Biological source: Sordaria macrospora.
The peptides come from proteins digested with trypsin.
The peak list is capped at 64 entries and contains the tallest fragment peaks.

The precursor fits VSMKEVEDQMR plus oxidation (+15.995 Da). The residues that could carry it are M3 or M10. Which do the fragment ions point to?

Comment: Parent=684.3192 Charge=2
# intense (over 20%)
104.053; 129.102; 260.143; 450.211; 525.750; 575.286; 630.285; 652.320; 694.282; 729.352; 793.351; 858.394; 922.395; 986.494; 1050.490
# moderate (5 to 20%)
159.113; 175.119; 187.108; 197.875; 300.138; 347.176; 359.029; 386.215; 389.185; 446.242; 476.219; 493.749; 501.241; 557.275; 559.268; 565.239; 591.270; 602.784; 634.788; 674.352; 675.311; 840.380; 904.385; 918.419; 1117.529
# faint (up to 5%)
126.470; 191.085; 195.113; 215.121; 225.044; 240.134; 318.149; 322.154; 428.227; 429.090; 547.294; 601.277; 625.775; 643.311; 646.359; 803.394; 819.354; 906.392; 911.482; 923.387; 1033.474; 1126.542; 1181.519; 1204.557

y5 at 694.282, y6 at 793.351 and y7 at 922.395: consistent with M10, not with M3. The answer is M10, corresponding to VSMKEVEDQM[Oxidation]R.

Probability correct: 99%
Assignments: y1 +R at 175.119; y2 +M[Oxidation] at 322.154; y3 +Q at 450.211; y4 +D at 565.239; y5 +E at 694.282; y6 +V at 793.351; y7 +E at 922.395; y8 +K at 1050.490; y8++ at 525.750; y9 +M at 1181.519; y9++ at 591.270; y10++ +S at 634.788; b2 +VS at 187.108; b3 +M at 318.149; b4 +K at 446.242; b5 +E at 575.286; b6 +V at 674.352; b7 +E at 803.394; b8 +D at 918.419; y3-CH4SO at 386.215; y4-CH4SO at 501.241; y5-CH4SO at 630.285; y6-CH4SO at 729.352; y7-CH4SO at 858.394; y7-H2O at 904.385; y8-CH4SO at 986.494; y8-NH3 at 1033.474; y8-CH4SO++ at 493.749; y9-CH4SO at 1117.529; y9-CH4SO++ at 559.268; y10-CH4SO at 1204.557; y10-CH4SO++ at 602.784; y10-H2O++ at 625.775; b3-H2O at 300.138; b4-H2O at 428.227; b5-H2O at 557.275; a2 at 159.113; a5 at 547.294; a6 at 646.359; prec-CH4SO++ at 652.320; prec-H2O++ at 675.311; int(MK) at 260.143; int(SMK) at 347.176; int(MKE) at 389.185; int(SMKE) at 476.219; Imm-M at 104.053